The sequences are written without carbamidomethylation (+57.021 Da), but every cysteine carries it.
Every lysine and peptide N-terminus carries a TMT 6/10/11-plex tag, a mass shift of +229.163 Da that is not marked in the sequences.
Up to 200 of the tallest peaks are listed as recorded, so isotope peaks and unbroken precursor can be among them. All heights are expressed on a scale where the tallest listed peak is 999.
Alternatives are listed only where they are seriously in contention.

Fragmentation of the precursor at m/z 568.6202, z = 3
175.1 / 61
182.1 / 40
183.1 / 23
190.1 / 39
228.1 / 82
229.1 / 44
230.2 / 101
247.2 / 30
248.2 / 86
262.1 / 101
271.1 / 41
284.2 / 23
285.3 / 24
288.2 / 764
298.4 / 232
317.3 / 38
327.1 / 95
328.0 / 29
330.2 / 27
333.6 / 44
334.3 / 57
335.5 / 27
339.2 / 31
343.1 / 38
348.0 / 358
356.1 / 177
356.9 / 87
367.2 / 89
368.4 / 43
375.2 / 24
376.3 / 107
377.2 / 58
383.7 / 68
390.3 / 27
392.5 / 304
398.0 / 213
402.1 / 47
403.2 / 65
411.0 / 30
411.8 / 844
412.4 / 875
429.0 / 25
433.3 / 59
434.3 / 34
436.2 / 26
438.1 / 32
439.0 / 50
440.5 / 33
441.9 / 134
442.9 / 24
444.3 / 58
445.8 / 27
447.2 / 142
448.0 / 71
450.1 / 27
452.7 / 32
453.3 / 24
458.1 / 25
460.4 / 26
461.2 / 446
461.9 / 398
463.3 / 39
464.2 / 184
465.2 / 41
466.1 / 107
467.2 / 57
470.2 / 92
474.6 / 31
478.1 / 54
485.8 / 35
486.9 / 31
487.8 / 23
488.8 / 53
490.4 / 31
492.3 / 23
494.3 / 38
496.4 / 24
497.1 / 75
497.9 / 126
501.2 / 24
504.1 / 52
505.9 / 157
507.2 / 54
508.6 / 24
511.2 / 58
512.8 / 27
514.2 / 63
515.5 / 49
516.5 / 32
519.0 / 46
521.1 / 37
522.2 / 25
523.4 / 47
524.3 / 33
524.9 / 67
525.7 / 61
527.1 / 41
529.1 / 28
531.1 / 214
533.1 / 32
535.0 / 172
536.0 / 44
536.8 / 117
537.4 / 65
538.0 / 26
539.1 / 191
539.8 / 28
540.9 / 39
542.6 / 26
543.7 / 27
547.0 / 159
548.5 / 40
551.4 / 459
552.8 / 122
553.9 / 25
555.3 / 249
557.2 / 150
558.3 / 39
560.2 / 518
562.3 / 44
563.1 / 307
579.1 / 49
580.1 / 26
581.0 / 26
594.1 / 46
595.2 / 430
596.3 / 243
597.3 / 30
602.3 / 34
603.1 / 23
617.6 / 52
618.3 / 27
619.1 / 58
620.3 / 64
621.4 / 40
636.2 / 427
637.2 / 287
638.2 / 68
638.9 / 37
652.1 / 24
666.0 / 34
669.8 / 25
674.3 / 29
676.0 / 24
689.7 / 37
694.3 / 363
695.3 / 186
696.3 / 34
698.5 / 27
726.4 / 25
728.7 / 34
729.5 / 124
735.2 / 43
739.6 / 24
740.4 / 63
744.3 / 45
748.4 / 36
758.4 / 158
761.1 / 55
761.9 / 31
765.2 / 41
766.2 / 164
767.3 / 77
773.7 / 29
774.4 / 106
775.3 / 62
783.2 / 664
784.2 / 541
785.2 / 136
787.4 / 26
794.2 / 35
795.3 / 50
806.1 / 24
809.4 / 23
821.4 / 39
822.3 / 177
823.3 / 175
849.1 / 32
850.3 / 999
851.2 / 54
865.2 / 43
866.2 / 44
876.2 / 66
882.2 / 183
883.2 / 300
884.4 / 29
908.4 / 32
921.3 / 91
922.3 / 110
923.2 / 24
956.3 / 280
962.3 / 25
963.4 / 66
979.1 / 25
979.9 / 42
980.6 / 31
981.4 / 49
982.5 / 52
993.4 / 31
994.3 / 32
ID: HVEVQVFGDHHGN
Probability correct: 99%
Modifications: only the fixed ones
Theoretical neutral mass: 1702.8379 Da
Precursor error: +0.5 ppm
Bond coverage: 10 of 12
From protein: Methylcrotonoyl-CoA carboxylase subunit alpha, mitochondrial (MCCC1, Q96RQ3)
Position in protein: 255-267
Measured neutral mass: 1702.839 Da
Cleavage: one end was not made by the enzyme
Interpreted peaks:
| m/z | ion |
|---|---|
| 298.4 | b3(2+) |
| 327.1 | y3 |
| 348.0 | b4(2+) |
| 367.2 | b1 |
| 392.5 | y7(2+) |
| 411.8 | b5(2+) |
| 441.9 | y8(2+) |
| 461.2 | b6(2+) |
| 464.2 | y4 |
| 465.2 | y4 M+1 |
| 466.1 | b2 |
| 505.9 | y9(2+) or b11(3+) |
| 535.0 | b7(2+) |
| 555.3 | y10(2+) |
| 579.1 | y5 |
| 595.2 | b3 |
| 636.2 | y6 |
| 694.3 | b4 |
| 695.3 | b4 M+1 |
| 783.2 | y7 |
| 822.3 | b5 |
| 882.2 | y8 |
| 921.3 | b6 |

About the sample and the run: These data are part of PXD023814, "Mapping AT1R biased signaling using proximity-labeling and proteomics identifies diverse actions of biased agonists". In terms of species, the sample is from Homo sapiens. The sample: material: cells (streptavidin-enriched proximity-labeled proteins); genotype: doxycycline-inducible AT1R-APEX overexpression; extract: biotin-streptavidin enrichment; method: TMT multiplexed labeling, Orbitrap. Protease used: trypsin. Fragmentation: CID. The fragment scans are low resolution (about ±0.5 m/z).